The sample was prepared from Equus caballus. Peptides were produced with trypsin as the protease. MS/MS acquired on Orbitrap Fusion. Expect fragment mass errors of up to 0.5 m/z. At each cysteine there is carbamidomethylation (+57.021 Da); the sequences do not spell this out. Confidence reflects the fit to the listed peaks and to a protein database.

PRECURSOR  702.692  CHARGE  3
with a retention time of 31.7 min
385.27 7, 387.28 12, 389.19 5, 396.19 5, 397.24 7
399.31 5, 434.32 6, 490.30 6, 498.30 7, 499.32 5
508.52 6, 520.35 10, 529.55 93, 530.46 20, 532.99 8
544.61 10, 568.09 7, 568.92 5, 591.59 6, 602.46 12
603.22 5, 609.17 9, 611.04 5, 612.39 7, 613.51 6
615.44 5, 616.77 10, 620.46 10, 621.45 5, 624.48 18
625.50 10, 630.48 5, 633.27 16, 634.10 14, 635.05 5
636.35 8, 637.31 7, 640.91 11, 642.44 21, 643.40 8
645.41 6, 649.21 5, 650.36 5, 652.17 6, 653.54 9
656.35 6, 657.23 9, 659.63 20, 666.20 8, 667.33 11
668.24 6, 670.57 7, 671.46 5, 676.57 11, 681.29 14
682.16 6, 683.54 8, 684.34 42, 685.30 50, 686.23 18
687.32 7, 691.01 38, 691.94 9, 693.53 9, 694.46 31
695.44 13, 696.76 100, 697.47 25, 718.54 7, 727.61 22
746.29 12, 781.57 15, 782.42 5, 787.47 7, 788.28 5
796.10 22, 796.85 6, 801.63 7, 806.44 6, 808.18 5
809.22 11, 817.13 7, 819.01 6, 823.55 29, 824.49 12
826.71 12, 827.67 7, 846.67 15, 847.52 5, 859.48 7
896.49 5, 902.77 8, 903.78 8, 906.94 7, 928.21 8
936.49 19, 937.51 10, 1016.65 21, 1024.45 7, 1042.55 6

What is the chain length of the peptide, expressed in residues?
Length: 18 residues.

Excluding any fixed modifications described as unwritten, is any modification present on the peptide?
No reportable modification.

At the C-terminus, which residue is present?
Residue: arginine (R).

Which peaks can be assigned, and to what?
490.30 → y4
694.46 → y6 +GF
823.55 → y7 +E
936.49 → y8 +L
532.99 → y9^2 +K
727.61 → y12^2 +FNQ
796.10 → y13^2 +H
846.67 → y14^2 +T
1042.55 → b9
642.44 → b11^2 +KL
809.22 → b14^2 +EGF
696.76 → p-18^3
695.44 → y6 13C
824.49 → y7 13C
937.51 → y8 13C

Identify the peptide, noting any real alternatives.
EGDLTHFNQKLEGFTLTR
Estimated probability: 99%